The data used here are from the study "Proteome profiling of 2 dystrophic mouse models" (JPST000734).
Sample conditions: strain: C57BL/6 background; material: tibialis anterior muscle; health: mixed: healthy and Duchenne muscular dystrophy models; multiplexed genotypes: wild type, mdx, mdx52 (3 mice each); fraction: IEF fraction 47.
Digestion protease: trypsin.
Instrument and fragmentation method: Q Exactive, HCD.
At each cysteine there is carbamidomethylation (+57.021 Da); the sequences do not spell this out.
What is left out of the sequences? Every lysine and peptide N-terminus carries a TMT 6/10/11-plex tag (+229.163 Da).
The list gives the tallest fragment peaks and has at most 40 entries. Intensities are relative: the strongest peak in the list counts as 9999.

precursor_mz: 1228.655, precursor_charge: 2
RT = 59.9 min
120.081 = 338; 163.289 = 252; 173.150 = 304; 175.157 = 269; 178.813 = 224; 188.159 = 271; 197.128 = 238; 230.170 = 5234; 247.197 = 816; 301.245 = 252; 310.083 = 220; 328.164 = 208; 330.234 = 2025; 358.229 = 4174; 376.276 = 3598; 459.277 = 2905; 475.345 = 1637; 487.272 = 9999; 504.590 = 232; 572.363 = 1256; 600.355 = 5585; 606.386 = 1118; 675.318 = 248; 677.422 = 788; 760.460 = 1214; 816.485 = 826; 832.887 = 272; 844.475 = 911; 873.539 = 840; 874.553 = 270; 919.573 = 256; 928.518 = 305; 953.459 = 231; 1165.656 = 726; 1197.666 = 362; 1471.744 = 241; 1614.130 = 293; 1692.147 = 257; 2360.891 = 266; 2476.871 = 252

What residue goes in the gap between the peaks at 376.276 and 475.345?
The spacing of 99.069 matches valine (V), whose residue mass is 99.068.

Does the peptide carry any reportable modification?
Yes; oxidation on M6 and oxidation on M13.

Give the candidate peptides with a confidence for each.
QELPFM[+15.9949]ATENIIM[+15.9949]AMVK
P(correct): 99%
Also possible: none found

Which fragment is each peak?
{"120.081": "imm. F", "230.170": "whole tag", "330.234": "a1", "358.229": "b1", "376.276": "y1", "459.277": "a2", "475.345": "y2", "487.272": "b2", "572.363": "a3", "600.355": "b3", "606.386": "y3", "677.422": "y4", "760.460": "y5-64", "816.485": "a5", "844.475": "b5", "873.539": "y6-64"}

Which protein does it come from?
Adenylosuccinate lyase (Adsl, P54822), residues 375 to 391.

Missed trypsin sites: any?
No.